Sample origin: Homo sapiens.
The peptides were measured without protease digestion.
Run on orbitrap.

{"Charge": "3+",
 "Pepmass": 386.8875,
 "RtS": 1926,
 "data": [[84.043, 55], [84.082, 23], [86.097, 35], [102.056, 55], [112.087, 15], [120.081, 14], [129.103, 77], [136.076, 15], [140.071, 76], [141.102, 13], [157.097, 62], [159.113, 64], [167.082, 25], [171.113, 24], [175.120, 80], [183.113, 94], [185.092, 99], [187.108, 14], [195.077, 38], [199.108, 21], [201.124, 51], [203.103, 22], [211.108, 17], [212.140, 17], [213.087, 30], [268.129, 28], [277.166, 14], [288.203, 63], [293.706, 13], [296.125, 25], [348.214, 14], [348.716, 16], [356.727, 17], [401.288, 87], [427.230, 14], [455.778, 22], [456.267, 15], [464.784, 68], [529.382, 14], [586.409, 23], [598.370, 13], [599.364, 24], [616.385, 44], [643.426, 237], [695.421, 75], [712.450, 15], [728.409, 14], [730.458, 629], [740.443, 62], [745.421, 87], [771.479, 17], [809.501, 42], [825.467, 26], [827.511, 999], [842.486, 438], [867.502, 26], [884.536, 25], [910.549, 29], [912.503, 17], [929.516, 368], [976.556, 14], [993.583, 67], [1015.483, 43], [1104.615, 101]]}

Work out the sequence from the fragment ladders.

A precursor at m/z 386.8875 with charge 3+ means a neutral mass of 1157.641 Da.

From the C-terminus, the y series, with water plus one proton (19.018) as its origin:
y1 175.120: +156.102 = R
y2 288.203: +113.083 = L/I
y3 401.288: +113.085 = L/I
y4 529.382: +128.094 = K
y5 586.409: +57.027 = G
y6 643.426: +57.017 = G
y7 730.458: +87.032 = S
y8 827.511: +97.053 = P
The last y ion falls 331.14 short of MH+, which corresponds to a stretch that the mass alone does not identify

Partial sequence: [331.14]PSGGKLLR. L = Leu or Ile.

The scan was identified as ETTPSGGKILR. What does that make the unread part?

Gap 331.14 -> ETT (331.138)
Total: 1157.640 Da calculated, 1157.641 Da from the precursor.

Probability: 99%
Ions assigned:
immonium K-NH3 84.082
immonium L/I 86.097
a1 102.056
immonium R-NH3 112.087
internal-PS-CO 157.097
internal-PS-H2O 167.082
internal-TP-CO 171.113
y1 175.120
internal-PS 185.092
internal-TP 199.108
a2 203.103
b2-H2O 213.087
y2 288.203
y5²⁺ 293.706
y7-H2O²⁺ 356.727
y3 401.288
internal-PSGGK 427.230
y9-H2O²⁺ 455.778
y9-NH3²⁺ 456.267
y9²⁺ 464.784
y4 529.382
y5 586.409
y6 643.426
y7-H2O 712.450
y7 730.458
y8-H2O 809.501
y8 827.511
y9-H2O 910.549